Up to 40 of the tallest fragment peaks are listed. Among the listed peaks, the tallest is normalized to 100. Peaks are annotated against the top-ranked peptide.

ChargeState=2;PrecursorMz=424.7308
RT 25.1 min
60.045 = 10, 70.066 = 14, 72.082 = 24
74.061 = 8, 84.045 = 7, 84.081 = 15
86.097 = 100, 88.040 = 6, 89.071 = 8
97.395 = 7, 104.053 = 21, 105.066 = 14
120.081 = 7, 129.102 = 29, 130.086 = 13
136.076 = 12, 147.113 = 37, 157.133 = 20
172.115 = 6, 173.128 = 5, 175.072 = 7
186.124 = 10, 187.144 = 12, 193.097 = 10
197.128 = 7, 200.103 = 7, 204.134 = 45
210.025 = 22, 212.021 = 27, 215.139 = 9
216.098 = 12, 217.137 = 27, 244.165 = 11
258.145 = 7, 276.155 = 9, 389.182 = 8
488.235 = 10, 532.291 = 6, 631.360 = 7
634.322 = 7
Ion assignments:
147.113  y1
244.165  y2
634.322  y6
215.139  b2
129.102  y1-H2O
130.086  y1-NH3
197.128  b2-H2O
187.144  a2
60.045  immonium S
70.066  immonium P
74.061  immonium T
84.081  immonium K-NH3
86.097  immonium L/I
104.053  immonium M
Possible identities:
1) ITAMTSPK (confidence 40%)
2) TIRSDEK (confidence 5%)
Neutral mass: 847.447 Da

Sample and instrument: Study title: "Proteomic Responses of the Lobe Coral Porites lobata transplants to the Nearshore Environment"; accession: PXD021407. Sampled organism(s): Porites lobata. Experimental condition: material: coral fragment; extract: host S9 post-mitochondrial protein fraction, tryptic digest. Proteins were digested with trypsin. Run on Q Exactive, fragmented with HCD.